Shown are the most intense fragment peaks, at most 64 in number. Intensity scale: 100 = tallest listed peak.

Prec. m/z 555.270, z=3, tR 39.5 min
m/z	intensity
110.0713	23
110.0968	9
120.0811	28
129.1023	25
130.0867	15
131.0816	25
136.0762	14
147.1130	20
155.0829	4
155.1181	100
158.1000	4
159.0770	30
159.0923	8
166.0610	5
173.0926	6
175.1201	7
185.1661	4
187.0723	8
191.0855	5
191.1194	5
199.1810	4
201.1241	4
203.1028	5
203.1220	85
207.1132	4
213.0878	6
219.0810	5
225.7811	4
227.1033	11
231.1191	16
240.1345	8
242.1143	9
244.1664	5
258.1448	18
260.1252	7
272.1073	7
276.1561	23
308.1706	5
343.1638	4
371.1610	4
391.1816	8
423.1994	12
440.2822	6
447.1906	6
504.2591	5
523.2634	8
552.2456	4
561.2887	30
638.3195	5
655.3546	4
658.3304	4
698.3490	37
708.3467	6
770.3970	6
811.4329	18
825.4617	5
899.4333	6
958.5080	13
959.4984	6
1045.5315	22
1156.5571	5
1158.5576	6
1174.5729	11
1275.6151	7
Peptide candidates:
- VMSATESFIHGLDEK (prob. 0.99)
PTMs: none
Molecular formula: C72H114N18O25S
Share of listed intensity explained: 65%
Cleavages seen: 12 of 14
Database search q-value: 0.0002
Interpreted peaks: y1 at 147.1130, y2 at 276.1561, y3 at 391.1816, y4 at 504.2591, y5 at 561.2887, y6 at 698.3490, y7 at 811.4329, y8 at 958.5080, y9 at 1045.5315, y9(2+) at 523.2634, y10 at 1174.5729, y11 at 1275.6151, y11(2+) at 638.3195, b2 at 231.1191, y1-H2O at 129.1023, y1-NH3 at 130.0867, y2-H2O at 258.1448, y10-H2O at 1156.5571, y13-H2O(2+) at 708.3467, a2 at 203.1220, int. SA-CO at 131.0816, int. AT-H2O at 155.0829, int. SA at 159.0770, int. AT at 173.0926, int. MS-CO at 191.0855, int. MS at 219.0810, int. SAT-H2O at 242.1143, int. SAT at 260.1252, int. IHG at 308.1706, int. HGLD at 423.1994, imm. H at 110.0713, imm. F at 120.0811

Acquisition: Digestion was done with trypsin. Ions fragmented via HCD.